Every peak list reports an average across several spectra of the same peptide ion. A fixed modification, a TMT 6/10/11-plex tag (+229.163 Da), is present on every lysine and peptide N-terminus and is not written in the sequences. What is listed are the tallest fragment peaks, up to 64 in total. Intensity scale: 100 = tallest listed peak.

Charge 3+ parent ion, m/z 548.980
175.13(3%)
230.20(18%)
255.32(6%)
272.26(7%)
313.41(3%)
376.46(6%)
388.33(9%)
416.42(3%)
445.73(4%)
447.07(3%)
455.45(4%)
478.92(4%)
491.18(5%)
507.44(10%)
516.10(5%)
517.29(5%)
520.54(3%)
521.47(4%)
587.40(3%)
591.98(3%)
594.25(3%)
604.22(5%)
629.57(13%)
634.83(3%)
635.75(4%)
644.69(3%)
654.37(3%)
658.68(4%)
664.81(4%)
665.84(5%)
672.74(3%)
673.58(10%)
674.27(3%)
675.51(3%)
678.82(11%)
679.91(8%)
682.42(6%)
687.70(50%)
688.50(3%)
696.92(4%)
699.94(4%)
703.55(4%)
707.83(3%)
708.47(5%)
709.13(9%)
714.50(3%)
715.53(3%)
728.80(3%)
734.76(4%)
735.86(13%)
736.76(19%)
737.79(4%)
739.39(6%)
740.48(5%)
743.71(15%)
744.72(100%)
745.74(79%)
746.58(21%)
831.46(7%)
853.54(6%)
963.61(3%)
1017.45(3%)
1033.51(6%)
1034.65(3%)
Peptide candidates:
1. GTFFGNYKPR [99%]
Molecular formula: C72[13C]8H119N17[15N]2O18 | Calculated monoisotopic mass: 1643.9190 Da | Matched intensity: 23%
Ions assigned: 687.70 -> b8++, 735.86 -> b9++, 629.57 -> y3 or y8++, 678.82 -> b8-H2O++ or b8-NH3++, 507.44 -> a3, 388.33 -> b2, 272.26 -> y2, 682.42 -> b4, 739.39 -> b5, 853.54 -> b6, 175.13 -> y1, 963.61 -> y6

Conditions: The specimen is from Zea mays. The spectra were recorded with CID fragmentation. The fragment scans are low resolution (about ±0.5 m/z).